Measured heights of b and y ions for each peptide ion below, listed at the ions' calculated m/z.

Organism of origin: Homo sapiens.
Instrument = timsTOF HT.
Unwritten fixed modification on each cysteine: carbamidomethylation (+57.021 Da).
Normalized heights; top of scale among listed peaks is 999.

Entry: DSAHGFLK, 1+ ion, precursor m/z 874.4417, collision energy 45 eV
411.162 666 b4
464.287 765 y4
468.184 469 b5
601.346 666 y5
615.252 740 b6
728.336 999 b7

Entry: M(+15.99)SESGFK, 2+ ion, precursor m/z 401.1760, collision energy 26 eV
294.181 557 y2
351.203 182 y3
364.117 218 b3
438.235 999 y4
567.277 632 y5
654.309 887 y6

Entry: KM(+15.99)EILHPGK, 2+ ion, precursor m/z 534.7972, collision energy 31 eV
301.187 999 y3
438.246 566 y4
551.330 466 y5
631.348 932 b5
664.414 466 y6
768.407 455 b6
793.457 544 y7
940.492 555 y8

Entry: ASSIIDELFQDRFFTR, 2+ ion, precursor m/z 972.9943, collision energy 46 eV
246.108 617 b3
472.277 276 b5
570.303 325 y4
587.304 634 b6
726.405 999 y5
829.430 300 b8
841.432 366 y6
976.499 828 b9
1104.557 471 b10
1116.558 560 y8

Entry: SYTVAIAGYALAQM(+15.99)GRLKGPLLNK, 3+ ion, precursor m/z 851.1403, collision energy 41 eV
352.150 517 b3
385.250 341 y7++
451.219 341 b4
487.324 353 y4
522.256 317 b5
621.871 394 y11++
635.340 347 b6
641.398 441 y6
685.900 488 y12++
706.377 241 b7
721.419 353 y13++
769.493 276 y7
777.961 458 y14++
813.480 458 y15++
895.011 787 y16++
923.522 329 y17++
926.462 294 b9
959.041 876 y18++
1015.583 999 y19++
1051.101 359 y20++
1100.635 629 y21++
1151.159 370 y22++

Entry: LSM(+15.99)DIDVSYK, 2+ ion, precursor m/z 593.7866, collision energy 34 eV
310.176 293 y2
496.277 550 y4
611.304 513 y5
724.388 999 y6
839.415 321 y7
986.450 596 y8

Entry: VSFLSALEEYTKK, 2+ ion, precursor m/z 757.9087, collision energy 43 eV
275.208 38 y2
334.176 365 b3
376.255 429 y3
447.260 149 b4
534.292 55 b5
539.319 133 y4
605.329 54 b6
668.361 666 y5
718.413 33 b7
797.404 536 y6
847.456 59 b8
910.488 515 y7
976.499 40 b9
981.525 999 y8
1068.557 82 y9
1139.562 55 b10
1181.641 457 y10
1240.610 63 b11
1328.710 123 y11
1368.705 23 b12
1415.742 25 y12

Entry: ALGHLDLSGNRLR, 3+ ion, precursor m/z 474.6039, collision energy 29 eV
379.209 347 b4
408.246 999 y7++
465.759 737 y8++
522.301 800 y9++
558.347 248 y4
590.831 893 y10++
619.342 872 y11++
815.485 234 y7
930.512 347 y8
1043.596 234 y9

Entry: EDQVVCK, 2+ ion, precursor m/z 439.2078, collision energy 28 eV
307.143 338 y2
373.135 366 b3
406.212 915 y3
472.204 485 b4
505.280 999 y4
633.339 485 y5
748.366 422 y6

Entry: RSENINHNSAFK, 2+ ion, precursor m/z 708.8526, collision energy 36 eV
294.181 463 y2
452.250 676 y4
487.226 345 b4
600.310 683 b5
703.352 228 y6
714.353 999 b6
851.412 382 b7

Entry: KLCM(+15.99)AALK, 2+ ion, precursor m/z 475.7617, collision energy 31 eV
242.186 287 b2
260.197 340 y2
331.234 278 y3
402.217 682 b3
402.271 278 y4
549.252 401 b4
549.307 238 y5
620.289 271 b5
691.327 999 b6
709.337 160 y6
804.411 552 b7
822.421 780 y7

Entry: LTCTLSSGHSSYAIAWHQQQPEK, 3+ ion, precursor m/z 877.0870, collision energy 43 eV
373.208 595 y3
540.765 893 y8++
757.384 478 y6
836.908 999 y14++
933.948 999 y16++
957.446 723 b9
977.464 372 y17++
1020.980 414 y18++
1077.522 595 y19++
1128.046 755 y20++
1129.026 500 b20++
1151.559 414 y9
1208.061 893 y21++
1242.074 510 b22++
1335.680 680 y11

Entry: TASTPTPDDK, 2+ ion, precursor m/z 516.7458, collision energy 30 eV
262.140 622 y2
377.167 418 y3
474.219 999 y4
575.267 550 y5
672.320 785 y6
773.368 387 y7
860.400 591 y8
931.437 449 y9